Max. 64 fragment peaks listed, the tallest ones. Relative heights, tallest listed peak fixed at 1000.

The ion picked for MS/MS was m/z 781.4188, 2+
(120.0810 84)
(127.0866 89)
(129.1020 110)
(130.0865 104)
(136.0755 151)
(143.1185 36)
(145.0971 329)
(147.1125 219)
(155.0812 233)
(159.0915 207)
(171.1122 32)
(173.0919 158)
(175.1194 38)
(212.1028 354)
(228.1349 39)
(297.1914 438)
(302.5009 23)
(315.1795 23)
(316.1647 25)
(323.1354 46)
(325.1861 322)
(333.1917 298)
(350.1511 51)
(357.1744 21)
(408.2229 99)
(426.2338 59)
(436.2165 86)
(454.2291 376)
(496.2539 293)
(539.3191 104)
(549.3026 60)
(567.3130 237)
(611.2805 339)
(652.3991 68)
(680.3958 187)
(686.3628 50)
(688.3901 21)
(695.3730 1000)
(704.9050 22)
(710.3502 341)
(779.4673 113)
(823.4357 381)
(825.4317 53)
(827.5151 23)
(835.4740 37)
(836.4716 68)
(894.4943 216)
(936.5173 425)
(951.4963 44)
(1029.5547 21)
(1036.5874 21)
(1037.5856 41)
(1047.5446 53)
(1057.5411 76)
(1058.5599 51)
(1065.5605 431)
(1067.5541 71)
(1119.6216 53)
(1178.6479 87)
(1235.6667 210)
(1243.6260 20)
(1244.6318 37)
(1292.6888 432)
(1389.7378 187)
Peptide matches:
1. TAPGGLELLVDYWK (prob. 99%)
Modified residues: none | Formula: C74H112N16O21 | Calculated mass: 1560.8188 Da | Share of listed intensity explained: 76% | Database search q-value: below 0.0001 | Protein match: Asparagine--tRNA ligase, cytoplasmic (100117945, A0A7M7Q0Y8) | Taxon: Nasonia vitripennis | Observed mass: 1560.823 Da
Peak assignments:
(120.0810 84) "?"
(127.0866 89) "?"
(129.1020 110) "y(1)-H2O"
(130.0865 104) "y(1)-NH3"
(136.0755 151) "immonium Y"
(143.1185 36) "internal-GL-CO"
(145.0971 329) "a(2)"
(147.1125 219) "y(1)"
(155.0812 233) "b(2)-H2O"
(159.0915 207) "immonium W"
(171.1122 32) "internal-GL"
(173.0919 158) "b(2)"
(175.1194 38) "?"
(212.1028 354) "internal-PGG"
(228.1349 39) "internal-GGL"
(297.1914 438) "?"
(302.5009 23) "?"
(315.1795 23) "y(2)-H2O"
(316.1647 25) "y(2)-NH3"
(323.1354 46) "?"
(325.1861 322) "internal-PGGL"
(333.1917 298) "y(2)"
(350.1511 51) "internal-YW"
(357.1744 21) "internal-GGLE"
(408.2229 99) "?"
(426.2338 59) "?"
(436.2165 86) "?"
(454.2291 376) "internal-PGGLE"
(496.2539 293) "y(3)"
(539.3191 104) "?"
(549.3026 60) "?"
(567.3130 237) "internal-PGGLEL"
(611.2805 339) "y(4)"
(652.3991 68) "?"
(680.3958 187) "?"
(686.3628 50) "y(12)-H2O^2+"
(688.3901 21) "?"
(695.3730 1000) "y(12)^2+"
(704.9050 22) "?"
(710.3502 341) "y(5)"
(779.4673 113) "?"
(823.4357 381) "y(6)"
(825.4317 53) "?"
(827.5151 23) "?"
(835.4740 37) "?"
(836.4716 68) "?"
(894.4943 216) "?"
(936.5173 425) "y(7)"
(951.4963 44) "?"
(1029.5547 21) "?"
(1036.5874 21) "?"
(1037.5856 41) "?"
(1047.5446 53) "y(8)-H2O"
(1057.5411 76) "?"
(1058.5599 51) "?"
(1065.5605 431) "y(8)"
(1067.5541 71) "?"
(1119.6216 53) "?"
(1178.6479 87) "y(9)"
(1235.6667 210) "y(10)"
(1243.6260 20) "?"
(1244.6318 37) "?"
(1292.6888 432) "y(11)"
(1389.7378 187) "y(12)"

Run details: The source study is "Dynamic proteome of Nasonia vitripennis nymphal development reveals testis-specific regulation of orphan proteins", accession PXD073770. Source organism: Nasonia vitripennis. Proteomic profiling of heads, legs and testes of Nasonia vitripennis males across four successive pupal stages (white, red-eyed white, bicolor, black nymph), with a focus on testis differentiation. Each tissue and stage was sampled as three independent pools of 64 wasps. Protein digestion was performed with trypsin. Instrument of acquisition: Q Exactive HF.